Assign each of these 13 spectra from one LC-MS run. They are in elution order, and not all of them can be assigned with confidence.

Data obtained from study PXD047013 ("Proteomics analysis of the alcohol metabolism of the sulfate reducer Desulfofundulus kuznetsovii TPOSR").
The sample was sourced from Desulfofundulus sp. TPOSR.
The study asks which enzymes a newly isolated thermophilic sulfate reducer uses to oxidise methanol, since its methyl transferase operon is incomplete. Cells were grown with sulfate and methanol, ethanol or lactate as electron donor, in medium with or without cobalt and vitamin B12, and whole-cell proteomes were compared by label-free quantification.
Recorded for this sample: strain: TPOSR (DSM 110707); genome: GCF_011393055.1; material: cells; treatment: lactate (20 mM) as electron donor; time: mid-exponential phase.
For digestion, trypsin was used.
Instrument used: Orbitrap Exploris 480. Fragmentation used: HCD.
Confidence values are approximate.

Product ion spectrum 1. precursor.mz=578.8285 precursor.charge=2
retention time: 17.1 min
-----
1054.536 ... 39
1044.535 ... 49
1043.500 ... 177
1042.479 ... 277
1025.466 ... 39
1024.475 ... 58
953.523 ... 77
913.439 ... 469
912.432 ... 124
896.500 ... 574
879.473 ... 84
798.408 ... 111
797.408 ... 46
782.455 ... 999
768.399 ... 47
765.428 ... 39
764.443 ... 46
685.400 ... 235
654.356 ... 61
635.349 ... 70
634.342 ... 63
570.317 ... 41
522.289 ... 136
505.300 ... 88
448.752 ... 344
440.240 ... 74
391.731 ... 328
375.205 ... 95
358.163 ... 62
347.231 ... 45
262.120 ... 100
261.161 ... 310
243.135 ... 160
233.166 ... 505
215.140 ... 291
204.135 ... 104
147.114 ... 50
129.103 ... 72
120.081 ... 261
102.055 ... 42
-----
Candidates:
#1 LFNPPRVEGK: 99%
Peaks accounted for: 147.11 [y1], 204.14 [y2], 685.40 [y6], 782.46 [y7], 391.73 [y7 2+], 896.50 [y8], 448.75 [y8 2+], 522.29 [y9 2+], 261.16 [b2], 375.21 [b3], 953.52 [b8], 129.10 [y1-H2O], 764.44 [y7-H2O], 765.43 [y7-NH3], 879.47 [y8-NH3], 440.24 [y8-NH3 2+], 233.17 [a2], 570.32 [precursor-NH3 2+], 262.12 [FN internal], 102.06 [imm E], 120.08 [imm F]

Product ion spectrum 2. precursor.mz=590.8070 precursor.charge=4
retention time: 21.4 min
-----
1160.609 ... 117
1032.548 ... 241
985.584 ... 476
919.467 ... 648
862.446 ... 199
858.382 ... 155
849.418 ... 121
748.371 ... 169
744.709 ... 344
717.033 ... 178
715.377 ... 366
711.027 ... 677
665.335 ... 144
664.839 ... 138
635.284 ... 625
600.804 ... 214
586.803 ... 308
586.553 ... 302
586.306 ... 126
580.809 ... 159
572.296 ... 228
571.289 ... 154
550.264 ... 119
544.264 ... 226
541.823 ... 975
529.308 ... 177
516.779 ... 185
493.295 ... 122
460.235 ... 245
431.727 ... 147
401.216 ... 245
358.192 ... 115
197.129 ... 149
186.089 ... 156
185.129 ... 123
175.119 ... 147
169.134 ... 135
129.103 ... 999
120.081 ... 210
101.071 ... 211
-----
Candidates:
#1 KT[-18.0106]PERDGYSAIQLGFGEKPER: 25%
#2 KTPERD[-18.0106]GYSAIQLGFGEKPER: 25%
#3 KTPERDGYS[-18.0106]AIQLGFGEKPER: 20%
#4 KTPE[-18.0106]RDGYSAIQLGFGEKPER: 15%
Same sequence; the site is what is uncertain.
Peaks accounted for, taking the likeliest candidate: 175.12 [y1], 401.22 [y3], 529.31 [y4], 715.38 [y6], 358.19 [y6 2+], 862.45 [y7], 431.73 [y7 2+], 919.47 [y8], 460.24 [y8 2+], 1032.55 [y9], 516.78 [y9 2+], 1160.61 [y10], 580.81 [y10 2+], 717.03 [y19 3+], 744.71 [y20 3+], 544.26 [b10 2+], 600.80 [b11 2+], 664.84 [b12 2+], 572.30 [y10-NH3 2+], 748.37 [b7-H2O], 586.31 [precursor-H2O 4+], 586.55 [precursor-NH3 4+], 185.13 [AI internal], 101.07 [imm Q], 120.08 [imm F], 586.80 [precursor-NH3 4+ isotope], 665.34 [b12 2+ isotope]

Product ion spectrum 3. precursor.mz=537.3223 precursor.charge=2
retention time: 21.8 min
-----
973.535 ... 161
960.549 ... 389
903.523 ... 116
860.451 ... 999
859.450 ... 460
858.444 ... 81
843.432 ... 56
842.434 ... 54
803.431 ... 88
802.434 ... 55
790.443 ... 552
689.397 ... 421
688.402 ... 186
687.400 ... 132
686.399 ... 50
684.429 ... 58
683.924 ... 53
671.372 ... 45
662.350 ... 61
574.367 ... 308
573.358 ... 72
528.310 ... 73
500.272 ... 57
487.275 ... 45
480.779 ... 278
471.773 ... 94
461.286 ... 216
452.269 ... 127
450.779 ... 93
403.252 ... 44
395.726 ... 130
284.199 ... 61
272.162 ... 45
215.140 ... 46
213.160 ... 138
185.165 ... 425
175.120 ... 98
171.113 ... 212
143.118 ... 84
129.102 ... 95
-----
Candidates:
#1 IGLTDISARK: 99%
Peaks accounted for: 461.29 [y4], 574.37 [y5], 689.40 [y6], 790.44 [y7], 395.73 [y7 2+], 903.52 [y8], 452.27 [y8 2+], 960.55 [y9], 480.78 [y9 2+], 171.11 [b2], 284.20 [b3], 500.27 [b5], 129.10 [y1-H2O], 471.77 [y9-H2O 2+], 143.12 [a2], 528.31 [precursor-H2O 2+], 215.14 [LT internal], 272.16 [GLT internal]

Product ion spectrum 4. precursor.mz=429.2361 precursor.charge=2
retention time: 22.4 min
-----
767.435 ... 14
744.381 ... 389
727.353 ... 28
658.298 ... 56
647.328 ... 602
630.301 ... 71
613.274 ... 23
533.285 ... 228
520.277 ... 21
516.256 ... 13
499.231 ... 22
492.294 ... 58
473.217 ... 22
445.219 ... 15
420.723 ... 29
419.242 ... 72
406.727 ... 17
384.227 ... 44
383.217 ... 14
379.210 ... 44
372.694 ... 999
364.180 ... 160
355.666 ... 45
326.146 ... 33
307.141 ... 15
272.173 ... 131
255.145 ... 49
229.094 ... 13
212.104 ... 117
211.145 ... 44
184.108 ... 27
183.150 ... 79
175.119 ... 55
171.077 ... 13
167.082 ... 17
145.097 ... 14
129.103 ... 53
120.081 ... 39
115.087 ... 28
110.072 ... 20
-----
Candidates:
#1 LPNNFPR: 99%
Peaks accounted for: 175.12 [y1], 272.17 [y2], 419.24 [y3], 533.29 [y4], 647.33 [y5], 744.38 [y6], 372.69 [y6 2+], 211.15 [b2], 255.15 [y2-NH3], 516.26 [y4-NH3], 630.30 [y5-NH3], 727.35 [y6-NH3], 364.18 [y6-NH3 2+], 183.15 [a2], 420.72 [precursor-NH3 2+], 184.11 [PN-CO internal], 212.10 [PN internal], 229.09 [NN internal], 326.15 [PNN internal], 473.22 [PNNF internal], 120.08 [imm F]

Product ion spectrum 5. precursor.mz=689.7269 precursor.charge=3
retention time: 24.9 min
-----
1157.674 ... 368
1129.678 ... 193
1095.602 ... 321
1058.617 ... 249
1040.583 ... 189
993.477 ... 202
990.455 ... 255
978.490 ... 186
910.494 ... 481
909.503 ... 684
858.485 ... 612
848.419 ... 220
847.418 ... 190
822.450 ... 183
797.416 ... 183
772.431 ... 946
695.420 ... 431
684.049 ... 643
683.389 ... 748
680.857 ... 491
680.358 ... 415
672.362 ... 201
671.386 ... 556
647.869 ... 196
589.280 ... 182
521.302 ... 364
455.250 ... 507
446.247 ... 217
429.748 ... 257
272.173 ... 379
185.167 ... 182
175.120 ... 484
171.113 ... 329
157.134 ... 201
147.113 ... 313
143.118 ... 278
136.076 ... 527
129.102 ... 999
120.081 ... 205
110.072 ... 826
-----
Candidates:
#1 QRLSPLYISVHTTNPALR at M+1: 90%
Peaks accounted for: 175.12 [y1], 671.39 [y6], 772.43 [y7], 909.50 [y8], 455.25 [y8 2+], 1095.60 [y10], 695.42 [b6], 858.49 [b7], 429.75 [b7 2+], 1058.62 [b9], 1157.67 [b10], 647.87 [b11 2+], 446.25 [y8-H2O 2+], 1040.58 [b9-H2O], 797.42 [b14-NH3 2+], 1129.68 [a10], 683.39 [precursor-H2O 3+], 110.07 [imm H], 136.08 [imm Y]

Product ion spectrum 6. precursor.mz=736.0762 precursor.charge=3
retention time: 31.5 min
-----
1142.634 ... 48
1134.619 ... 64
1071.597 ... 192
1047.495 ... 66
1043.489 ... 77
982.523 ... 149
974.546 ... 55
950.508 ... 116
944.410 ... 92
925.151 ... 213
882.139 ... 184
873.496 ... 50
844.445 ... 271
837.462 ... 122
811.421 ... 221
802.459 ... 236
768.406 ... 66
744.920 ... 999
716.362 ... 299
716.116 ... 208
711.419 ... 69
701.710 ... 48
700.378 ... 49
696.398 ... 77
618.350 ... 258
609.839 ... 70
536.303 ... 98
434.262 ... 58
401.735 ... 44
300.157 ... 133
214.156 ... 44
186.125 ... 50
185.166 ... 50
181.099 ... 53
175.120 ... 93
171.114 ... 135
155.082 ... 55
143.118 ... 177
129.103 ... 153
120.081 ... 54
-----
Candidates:
#1 AFEKFDVLLAPTAPSPAFKR at M+1: 90%
Peaks accounted for: 175.12 [y1], 802.46 [y7], 401.74 [y7 2+], 873.50 [y8], 974.55 [y9], 1071.60 [y10], 536.30 [y10 2+], 1142.63 [y11], 950.51 [b8], 1134.62 [b10], 120.08 [imm F]

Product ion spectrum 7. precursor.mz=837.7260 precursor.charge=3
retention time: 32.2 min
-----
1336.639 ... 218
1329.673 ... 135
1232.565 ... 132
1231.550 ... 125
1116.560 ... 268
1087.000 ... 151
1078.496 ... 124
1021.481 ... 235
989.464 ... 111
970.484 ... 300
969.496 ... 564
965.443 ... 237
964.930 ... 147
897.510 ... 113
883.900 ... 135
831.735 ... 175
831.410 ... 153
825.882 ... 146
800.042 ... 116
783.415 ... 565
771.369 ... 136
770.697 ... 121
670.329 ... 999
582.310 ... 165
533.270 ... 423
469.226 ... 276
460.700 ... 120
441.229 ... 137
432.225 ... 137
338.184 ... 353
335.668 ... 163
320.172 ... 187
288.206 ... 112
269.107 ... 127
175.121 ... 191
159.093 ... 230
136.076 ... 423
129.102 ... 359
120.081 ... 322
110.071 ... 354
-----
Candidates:
#1 ISHMLYDEGQGYFWIHTAGER at M+1: 99%
Peaks accounted for: 175.12 [y1], 432.23 [y4], 533.27 [y5], 670.33 [y6], 335.67 [y6 2+], 783.42 [y7], 969.50 [y8], 1116.56 [y9], 1336.64 [y11], 825.88 [y14 2+], 964.93 [y16 2+], 1021.48 [y17 2+], 1087.00 [y18 2+], 338.18 [b3], 469.23 [b4], 582.31 [b5], 1231.55 [b11], 989.46 [b16 2+], 1078.50 [y18-NH3 2+], 320.17 [b3-H2O], 441.23 [a4], 269.11 [HM internal], 110.07 [imm H], 120.08 [imm F], 136.08 [imm Y], 159.09 [imm W]

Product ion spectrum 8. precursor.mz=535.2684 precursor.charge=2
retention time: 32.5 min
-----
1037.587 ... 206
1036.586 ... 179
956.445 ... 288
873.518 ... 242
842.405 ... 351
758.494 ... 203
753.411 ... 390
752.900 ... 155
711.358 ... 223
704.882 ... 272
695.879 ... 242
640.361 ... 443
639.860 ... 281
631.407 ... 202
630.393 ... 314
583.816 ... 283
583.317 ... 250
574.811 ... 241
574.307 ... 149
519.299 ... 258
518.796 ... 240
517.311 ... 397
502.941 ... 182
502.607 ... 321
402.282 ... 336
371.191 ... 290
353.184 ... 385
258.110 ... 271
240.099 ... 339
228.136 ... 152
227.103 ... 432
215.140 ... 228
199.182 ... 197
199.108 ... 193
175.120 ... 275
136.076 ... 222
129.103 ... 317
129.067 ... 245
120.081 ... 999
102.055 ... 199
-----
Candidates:
#1 INMNQFFR: 75%
Peaks accounted for: 175.12 [y1], 711.36 [y5], 842.41 [y6], 956.45 [y7], 228.14 [b2], 120.08 [imm F]

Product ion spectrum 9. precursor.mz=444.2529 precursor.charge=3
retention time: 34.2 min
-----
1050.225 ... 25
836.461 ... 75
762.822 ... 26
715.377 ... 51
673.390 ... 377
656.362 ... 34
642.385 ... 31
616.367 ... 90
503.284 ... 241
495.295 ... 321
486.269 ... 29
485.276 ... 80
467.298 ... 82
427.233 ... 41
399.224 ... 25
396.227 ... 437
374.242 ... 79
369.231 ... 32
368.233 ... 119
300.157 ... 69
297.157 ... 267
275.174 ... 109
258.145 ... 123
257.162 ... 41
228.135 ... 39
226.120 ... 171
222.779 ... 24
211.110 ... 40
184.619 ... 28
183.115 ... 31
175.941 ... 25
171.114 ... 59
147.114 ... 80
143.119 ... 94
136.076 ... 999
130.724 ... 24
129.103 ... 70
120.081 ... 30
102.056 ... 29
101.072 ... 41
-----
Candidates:
#1 PQAVVYGIEVQK: 99%
Peaks accounted for: 147.11 [y1], 275.17 [y2], 374.24 [y3], 503.28 [y4], 616.37 [y5], 673.39 [y6], 836.46 [y7], 226.12 [b2], 297.16 [b3], 396.23 [b4], 495.30 [b5], 715.38 [b7], 129.10 [y1-H2O], 257.16 [y2-H2O], 258.15 [y2-NH3], 485.28 [y4-H2O], 656.36 [y6-NH3], 368.23 [a4], 467.30 [a5], 143.12 [AV-CO internal], 171.11 [AV internal], 228.14 [VQ internal], 300.16 [GIE internal], 399.22 [GIEV internal], 101.07 [imm Q], 102.06 [imm E], 136.08 [imm Y]

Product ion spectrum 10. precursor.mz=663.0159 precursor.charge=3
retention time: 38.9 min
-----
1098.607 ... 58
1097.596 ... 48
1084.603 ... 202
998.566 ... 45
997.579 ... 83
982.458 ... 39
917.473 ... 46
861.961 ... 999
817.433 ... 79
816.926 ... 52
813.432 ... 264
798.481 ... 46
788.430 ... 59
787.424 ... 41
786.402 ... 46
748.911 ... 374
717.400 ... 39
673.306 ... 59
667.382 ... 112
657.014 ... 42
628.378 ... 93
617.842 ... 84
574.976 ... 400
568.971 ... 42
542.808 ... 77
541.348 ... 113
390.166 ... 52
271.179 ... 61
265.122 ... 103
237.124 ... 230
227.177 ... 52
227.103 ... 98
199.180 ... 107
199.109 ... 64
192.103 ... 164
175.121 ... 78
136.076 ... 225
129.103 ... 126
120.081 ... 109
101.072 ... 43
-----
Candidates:
#1 YTPEYVAEITGISPGVIR with a sodium ion in place of a proton (+21.982 Da) (unlocalised): 90%
Peaks accounted for: 175.12 [y1], 541.35 [y5], 271.18 [y5 2+], 628.38 [y6], 798.48 [y8], 617.84 [y12 2+], 667.38 [y13 2+], 748.91 [y14 2+], 813.43 [y15 2+], 861.96 [y16 2+], 574.98 [y16 3+], 265.12 [b2], 237.12 [a2], 657.01 [precursor-H2O 3+], 199.11 [TP internal], 227.10 [PE internal], 390.17 [PEY internal], 136.08 [imm Y]

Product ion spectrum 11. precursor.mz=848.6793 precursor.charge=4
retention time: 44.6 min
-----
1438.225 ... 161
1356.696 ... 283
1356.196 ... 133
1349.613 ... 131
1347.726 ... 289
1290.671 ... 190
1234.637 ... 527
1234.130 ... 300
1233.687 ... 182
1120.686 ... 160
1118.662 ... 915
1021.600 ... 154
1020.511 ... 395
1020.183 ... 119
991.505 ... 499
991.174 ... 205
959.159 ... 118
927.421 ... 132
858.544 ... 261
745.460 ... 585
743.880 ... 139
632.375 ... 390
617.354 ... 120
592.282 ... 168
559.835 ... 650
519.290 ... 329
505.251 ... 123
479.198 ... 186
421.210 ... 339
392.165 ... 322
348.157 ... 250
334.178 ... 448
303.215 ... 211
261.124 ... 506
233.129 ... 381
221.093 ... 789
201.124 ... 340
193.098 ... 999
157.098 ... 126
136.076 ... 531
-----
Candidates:
#1 GYISPYMITDTEKMEATLNDPYILITDRK: 75%
Peaks accounted for: 303.22 [y2], 519.29 [y4], 632.38 [y5], 745.46 [y6], 858.54 [y7], 1021.60 [y8], 1118.66 [y9], 559.84 [y9 2+], 1233.69 [y10], 617.35 [y10 2+], 1347.73 [y11], 1234.13 [y21 2+], 1290.67 [y22 2+], 1356.20 [y23 2+], 991.17 [y25 3+], 1020.18 [y26 3+], 221.09 [b2], 334.18 [b3], 421.21 [b4], 193.10 [a2], 201.12 [IS internal], 233.13 [PY-CO internal], 261.12 [PY internal], 348.16 [SPY internal], 392.17 [PYM internal], 479.20 [SPYM internal], 505.25 [PYMI internal], 136.08 [imm Y], 991.51 [y25 3+ isotope], 1020.51 [y26 3+ isotope], 1234.64 [y21 2+ isotope], 1356.70 [y23 2+ isotope]

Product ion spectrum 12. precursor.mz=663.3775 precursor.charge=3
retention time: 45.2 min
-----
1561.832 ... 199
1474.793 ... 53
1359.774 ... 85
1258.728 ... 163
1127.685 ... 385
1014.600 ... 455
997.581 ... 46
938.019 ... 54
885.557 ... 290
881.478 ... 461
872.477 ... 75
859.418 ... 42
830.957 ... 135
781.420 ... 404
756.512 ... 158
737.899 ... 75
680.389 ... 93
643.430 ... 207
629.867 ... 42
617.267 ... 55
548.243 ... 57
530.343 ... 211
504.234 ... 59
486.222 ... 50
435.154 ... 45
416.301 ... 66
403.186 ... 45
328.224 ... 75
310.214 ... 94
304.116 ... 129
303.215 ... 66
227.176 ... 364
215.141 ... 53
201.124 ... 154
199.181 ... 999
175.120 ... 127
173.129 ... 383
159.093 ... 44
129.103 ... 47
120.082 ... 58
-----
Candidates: no peptide assigned

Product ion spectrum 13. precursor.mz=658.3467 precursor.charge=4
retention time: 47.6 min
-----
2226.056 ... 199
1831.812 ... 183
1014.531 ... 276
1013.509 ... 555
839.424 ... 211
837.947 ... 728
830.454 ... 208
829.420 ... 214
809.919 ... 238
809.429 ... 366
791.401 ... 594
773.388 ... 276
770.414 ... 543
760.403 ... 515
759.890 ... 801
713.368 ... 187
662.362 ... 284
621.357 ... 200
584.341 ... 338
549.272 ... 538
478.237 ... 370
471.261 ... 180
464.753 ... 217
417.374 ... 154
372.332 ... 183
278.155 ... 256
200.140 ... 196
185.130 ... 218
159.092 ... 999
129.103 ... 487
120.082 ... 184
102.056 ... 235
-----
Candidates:
#1 N[+0.9840]GKVAIEGWGVTAEKNALELAAEMK: 85%
Peaks accounted for: 278.16 [y2], 478.24 [y4], 549.27 [y5], 662.36 [y6], 791.40 [y7], 759.89 [y14 2+], 809.43 [y15 2+], 837.95 [y16 2+], 471.26 [b5], 584.34 [b6], 770.41 [b8], 1013.51 [b10], 129.10 [y1-H2O], 773.39 [y7-H2O], 829.42 [y16-NH3 2+], 185.13 [AI internal], 102.06 [imm E], 159.09 [imm W]